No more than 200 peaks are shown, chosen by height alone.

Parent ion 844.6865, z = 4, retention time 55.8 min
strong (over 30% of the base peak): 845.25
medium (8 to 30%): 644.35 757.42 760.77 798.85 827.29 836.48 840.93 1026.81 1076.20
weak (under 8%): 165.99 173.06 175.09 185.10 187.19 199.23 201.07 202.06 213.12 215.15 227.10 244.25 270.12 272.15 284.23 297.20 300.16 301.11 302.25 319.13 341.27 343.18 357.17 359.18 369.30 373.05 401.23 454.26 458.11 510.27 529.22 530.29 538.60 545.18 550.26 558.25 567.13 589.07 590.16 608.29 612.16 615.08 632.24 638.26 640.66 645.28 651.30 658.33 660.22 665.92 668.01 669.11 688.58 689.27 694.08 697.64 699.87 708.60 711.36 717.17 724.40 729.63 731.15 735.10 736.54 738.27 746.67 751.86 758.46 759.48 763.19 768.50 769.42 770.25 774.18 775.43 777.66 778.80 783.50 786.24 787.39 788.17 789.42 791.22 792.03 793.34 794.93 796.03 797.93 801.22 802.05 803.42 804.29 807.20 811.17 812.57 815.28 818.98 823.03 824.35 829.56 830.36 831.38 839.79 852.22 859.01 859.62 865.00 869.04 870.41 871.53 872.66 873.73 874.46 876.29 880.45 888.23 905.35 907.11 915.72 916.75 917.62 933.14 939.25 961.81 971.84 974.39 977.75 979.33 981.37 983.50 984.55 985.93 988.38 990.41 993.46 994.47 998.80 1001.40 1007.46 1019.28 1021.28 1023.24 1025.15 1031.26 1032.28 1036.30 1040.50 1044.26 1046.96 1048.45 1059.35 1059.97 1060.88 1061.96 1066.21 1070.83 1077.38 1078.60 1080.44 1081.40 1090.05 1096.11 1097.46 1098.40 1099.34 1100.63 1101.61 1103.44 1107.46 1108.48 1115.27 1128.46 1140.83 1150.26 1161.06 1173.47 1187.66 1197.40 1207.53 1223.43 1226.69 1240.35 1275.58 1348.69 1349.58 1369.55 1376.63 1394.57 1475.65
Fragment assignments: 173.06 a2, 175.09 y1, 201.07 b2, 270.12 y2-H2O, 272.15 a3, 300.16 b3, 401.23 y3, 632.24 b6, 644.35 y5, 645.28 y5 M+1, 757.42 y6, 758.46 y6 M+1, 760.77 b20(3+), 836.48 b22(3+), 870.41 y7, 874.46 y15(2+), 983.50 y8, 984.55 y8 M+1, 1007.46 b18(2+), 1226.69 y10
First choice: AEVFNALDDDREPRPSLSHENLLINELIR
Chance of being right: 99%
Not ruled out: none
Modified residues: none
Elemental formula: C146H235N43O49
Intensity explained: 17%
Bonds covered: 13 of 28
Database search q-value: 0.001
Organism: Homo sapiens
Neutral mass: 3374.717 Da
Residues whose order the peaks leave open: A1-E2, F4-A6, L7-R14, P15-S18, N25-E26

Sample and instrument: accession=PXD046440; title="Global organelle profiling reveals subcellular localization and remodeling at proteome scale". The study's record names Homo sapiens and Human coronavirus OC43. Sample details: strain: HEK293; material: cells. Digestion enzyme: trypsin. How were the spectra acquired? On Orbitrap Fusion Lumos, using HCD. Fragments were measured at unit resolution, so match them within 0.5 m/z.